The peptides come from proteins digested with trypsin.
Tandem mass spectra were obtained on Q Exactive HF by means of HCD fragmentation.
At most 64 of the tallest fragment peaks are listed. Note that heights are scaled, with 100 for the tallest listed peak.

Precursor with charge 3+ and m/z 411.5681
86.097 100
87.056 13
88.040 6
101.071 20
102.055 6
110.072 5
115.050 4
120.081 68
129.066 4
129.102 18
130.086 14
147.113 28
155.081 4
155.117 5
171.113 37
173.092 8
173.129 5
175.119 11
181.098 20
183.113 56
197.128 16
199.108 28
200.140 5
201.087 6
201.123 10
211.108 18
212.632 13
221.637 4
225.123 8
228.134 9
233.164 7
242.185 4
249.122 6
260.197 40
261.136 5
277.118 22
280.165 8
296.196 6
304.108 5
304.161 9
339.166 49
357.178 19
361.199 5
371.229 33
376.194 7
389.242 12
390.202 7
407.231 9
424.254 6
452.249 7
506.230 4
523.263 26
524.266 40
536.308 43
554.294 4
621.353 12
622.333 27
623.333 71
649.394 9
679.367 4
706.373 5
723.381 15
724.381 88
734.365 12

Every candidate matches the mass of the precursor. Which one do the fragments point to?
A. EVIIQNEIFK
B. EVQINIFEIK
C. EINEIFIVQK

It is B, EVQINIFEIK. Matched b and y ions by option: 2 for A, 6 for B and 2 for C.

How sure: very strong
Labelled peaks: 86.097 (Imm-L/I), 87.056 (Imm-N), 101.071 (Imm-Q), 102.055 (a1), 120.081 (Imm-F), 129.102 (y1-H2O), 130.086 (y1-NH3), 147.113 (y1), 201.123 (a2), 211.108 (b2-H2O), 242.185 (y2-H2O), 260.197 (y2), 339.166 (b3-H2O), 357.178 (b3), 371.229 (y3-H2O), 389.242 (y3), 390.202 (internal IFE), 452.249 (b4-H2O), 536.308 (y4), 649.394 (y5)